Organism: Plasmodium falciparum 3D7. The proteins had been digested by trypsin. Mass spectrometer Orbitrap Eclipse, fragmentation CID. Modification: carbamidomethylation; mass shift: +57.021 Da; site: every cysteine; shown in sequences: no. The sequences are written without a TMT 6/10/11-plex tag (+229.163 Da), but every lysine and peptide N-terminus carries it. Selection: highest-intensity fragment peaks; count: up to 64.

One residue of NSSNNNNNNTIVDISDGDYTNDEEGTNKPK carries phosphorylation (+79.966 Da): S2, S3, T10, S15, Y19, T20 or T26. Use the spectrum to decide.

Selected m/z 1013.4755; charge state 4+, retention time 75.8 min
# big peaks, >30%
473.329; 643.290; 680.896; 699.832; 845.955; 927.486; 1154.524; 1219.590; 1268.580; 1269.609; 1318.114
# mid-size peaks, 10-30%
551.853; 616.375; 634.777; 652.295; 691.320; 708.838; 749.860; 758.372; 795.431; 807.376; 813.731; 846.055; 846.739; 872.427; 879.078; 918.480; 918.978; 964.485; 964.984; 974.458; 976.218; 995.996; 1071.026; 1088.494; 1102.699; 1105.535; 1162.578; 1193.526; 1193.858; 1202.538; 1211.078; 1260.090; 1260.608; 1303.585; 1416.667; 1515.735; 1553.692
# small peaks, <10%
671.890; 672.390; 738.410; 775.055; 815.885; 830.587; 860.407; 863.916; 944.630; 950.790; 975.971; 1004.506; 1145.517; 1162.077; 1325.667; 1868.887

S15 carries the modification: NSSNNNNNNTIVDIS(+79.97)DGDYTNDEEGTNKPK. A fit to y12++ at 927.486 and y15++ at 1071.026 is obtained with S15 and not with Y19. Checked against y16++ at 1154.524, y18++ at 1268.580 and y19++ at 1318.114: S15 fits, no fit for T10. The fragment evidence, y11++ at 845.955, y12++ at 927.486 and y15++ at 1071.026, agrees with S15 but not with T20.

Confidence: 90%
Could also be: NSSNNNNNNTIVDISDGDYT(+79.97)NDEEGTNKPK (confidence 10%)
Identified fragments for the leading candidate: 473.329 y2+; 551.853 y6++; 616.375 y7++; 671.890 y8-H2O++; 672.390 y8-NH3++; 680.896 y8++; 738.410 y9++; 795.431 y10++; 830.587 y3+; 845.955 y11++; 846.055 y18+++; 860.407 b6+; 879.078 y19+++; 918.480 y12-H2O++; 918.978 y12-NH3++; 927.486 y12++; 944.630 y4+; 974.458 b7+; 1004.506 y14-H2O++; 1071.026 y15++; 1088.494 b8+; 1102.699 y6+; 1105.535 y16-H3PO4++; 1145.517 y16-H2O++; 1154.524 y16++; 1162.077 y17-H3PO4++; 1162.578 y17-H3PO4++ 13C; 1202.538 b9+; 1219.590 y18-H3PO4++; 1268.580 y18++; 1303.585 b10+; 1318.114 y19++; 1325.667 y20-H3PO4++; 1416.667 b11+; 1515.735 b12+